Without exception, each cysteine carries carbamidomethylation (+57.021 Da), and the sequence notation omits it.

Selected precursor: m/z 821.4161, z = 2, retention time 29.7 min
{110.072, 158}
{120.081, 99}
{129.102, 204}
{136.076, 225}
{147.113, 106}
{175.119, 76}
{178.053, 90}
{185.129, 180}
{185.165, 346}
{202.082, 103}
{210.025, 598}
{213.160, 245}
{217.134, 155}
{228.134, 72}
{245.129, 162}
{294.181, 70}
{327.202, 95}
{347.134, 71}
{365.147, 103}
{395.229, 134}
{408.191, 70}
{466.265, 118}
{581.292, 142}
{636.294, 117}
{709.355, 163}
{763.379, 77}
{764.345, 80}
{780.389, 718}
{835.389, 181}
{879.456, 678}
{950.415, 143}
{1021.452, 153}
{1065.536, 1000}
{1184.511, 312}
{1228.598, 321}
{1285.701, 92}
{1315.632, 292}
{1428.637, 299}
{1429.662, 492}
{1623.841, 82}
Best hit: VLNSYWVAQDATFK [firm, 99%]
Formula: C77H112N18O22 | Share of listed intensity explained: 67% | Bond coverage: 12 of 13 | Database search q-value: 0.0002 | Observed mass: 1640.818 Da | Residues the ladder does not order: V1-L2
Peak assignments: immonium F at 120.081, y1-H2O at 129.102, immonium Y at 136.076, y1 at 147.113, a2 at 185.165, int NS at 202.082, b2 at 213.160, int LN at 228.134, y2 at 294.181, b3 at 327.202, int NSY-H2O at 347.134, int NSY at 365.147, y3 at 395.229, y4 at 466.265, y5 at 581.292, y6 at 709.355, b6 at 763.379, y7 at 780.389, y8 at 879.456, y9 at 1065.536, y10 at 1228.598, y11 at 1315.632, y12 at 1429.662

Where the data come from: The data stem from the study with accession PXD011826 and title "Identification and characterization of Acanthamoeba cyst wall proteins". The sample was prepared from Acanthamoeba castellanii str. Neff. Sample conditions: strain: Neff; material: purified mature cyst walls. Digestion: trypsin.